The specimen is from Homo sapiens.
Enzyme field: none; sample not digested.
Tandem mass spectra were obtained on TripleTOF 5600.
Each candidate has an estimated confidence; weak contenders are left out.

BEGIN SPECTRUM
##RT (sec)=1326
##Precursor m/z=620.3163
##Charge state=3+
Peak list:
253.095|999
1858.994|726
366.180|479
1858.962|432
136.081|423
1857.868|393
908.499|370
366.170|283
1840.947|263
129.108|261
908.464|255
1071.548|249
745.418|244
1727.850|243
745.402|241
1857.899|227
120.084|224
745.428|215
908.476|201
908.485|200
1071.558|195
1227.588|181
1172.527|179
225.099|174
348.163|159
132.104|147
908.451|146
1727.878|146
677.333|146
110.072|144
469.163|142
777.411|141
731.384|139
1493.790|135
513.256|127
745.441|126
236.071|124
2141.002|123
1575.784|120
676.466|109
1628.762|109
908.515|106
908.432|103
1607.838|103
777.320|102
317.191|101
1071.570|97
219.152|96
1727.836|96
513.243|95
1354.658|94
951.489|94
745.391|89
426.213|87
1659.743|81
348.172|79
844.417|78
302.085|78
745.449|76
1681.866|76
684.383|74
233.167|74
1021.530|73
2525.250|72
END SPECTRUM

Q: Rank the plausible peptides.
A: DHLFFKYYGTREAVI (confidence 99%)

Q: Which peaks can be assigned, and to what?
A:
mz,ion
253.095,b2
366.180,b3
1858.962,prec
1071.548,y9
745.418,y7
1727.850,b14
908.485,y8
225.099,a2
348.163,b3-H2O
132.104,y1
110.072,imm(H)
1493.790,y12
1628.762,b13
513.243,b4
951.489,b7

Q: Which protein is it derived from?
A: Disintegrin and metalloproteinase domain-containing protein 10 (ADAM10, O14672), residues 229 to 243.

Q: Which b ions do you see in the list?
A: b2, b3, b4, b7, b13 and b14.